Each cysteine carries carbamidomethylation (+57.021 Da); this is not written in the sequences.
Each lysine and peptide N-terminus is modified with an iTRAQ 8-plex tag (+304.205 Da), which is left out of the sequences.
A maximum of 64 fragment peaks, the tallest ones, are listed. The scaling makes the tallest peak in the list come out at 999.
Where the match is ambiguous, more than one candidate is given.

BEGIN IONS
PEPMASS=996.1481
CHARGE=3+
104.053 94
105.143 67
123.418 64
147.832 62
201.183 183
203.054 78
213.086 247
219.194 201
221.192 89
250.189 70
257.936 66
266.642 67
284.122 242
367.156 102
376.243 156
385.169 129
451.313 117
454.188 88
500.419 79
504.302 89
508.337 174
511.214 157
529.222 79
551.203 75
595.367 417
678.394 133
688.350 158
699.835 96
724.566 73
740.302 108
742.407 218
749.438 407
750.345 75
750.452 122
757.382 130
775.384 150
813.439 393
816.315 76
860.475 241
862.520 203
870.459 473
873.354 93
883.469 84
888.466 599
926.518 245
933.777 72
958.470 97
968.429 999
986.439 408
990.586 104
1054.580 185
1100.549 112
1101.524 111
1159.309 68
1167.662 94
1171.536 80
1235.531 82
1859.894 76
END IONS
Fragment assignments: 451.313 y(1) +K | 508.337 y(2) +G | 595.367 y(3) +S | 742.407 y(4) +M(ox) | 813.439 y(5) +A | 926.518 y(6) +L | 1054.580 y(7) +Q | 1167.662 y(8) +L | 376.243 b(1) +A | 504.302 b(2) +Q | 873.354 b(5) +S(ph)DS | 986.439 b(6) +I | 678.394 y(4)-CH4SO | 749.438 y(5)-CH4SO | 862.520 y(6)-CH4SO | 990.586 y(7)-CH4SO | 688.350 b(4)-H3PO4 | 775.384 b(5)-H3PO4 | 888.466 b(6)-H3PO4 | 968.429 b(6)-H2O | 1100.549 b(8)-H3PO4 | 213.086 int. PD | 284.122 int. PDA | 385.169 int. PDAT | 529.222 int. PDATSG | 104.053 imm M | 750.452 y(5)-CH4SO M+1
Peptide: AQS(ph)DSIPDATSGMSSLQLAM(ox)SGK [0.90]; else AQSDS(ph)IPDATSGMSSLQLAM(ox)SGK [0.05]
Too few site-determining ions to place the modification firmly.
Precursor mass error: -2.0 ppm | Share of listed intensity explained: 65% | Observed mass: 2985.422 Da | Order not fixed by the main ion series: S3-S5, P7-S15

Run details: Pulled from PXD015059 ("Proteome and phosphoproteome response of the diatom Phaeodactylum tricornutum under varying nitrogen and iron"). In terms of species, the sample is from Phaeodactylum tricornutum. Trypsin digestion, iTRAQ 8-plex labelling, fractionation, IMAC phosphopeptide enrichment for phospho runs, LC-MS/MS on LTQ Orbitrap Velos or Velos Pro. The sample: material: cells; fraction: fraction 2. These spectra were measured on LTQ Orbitrap Velos.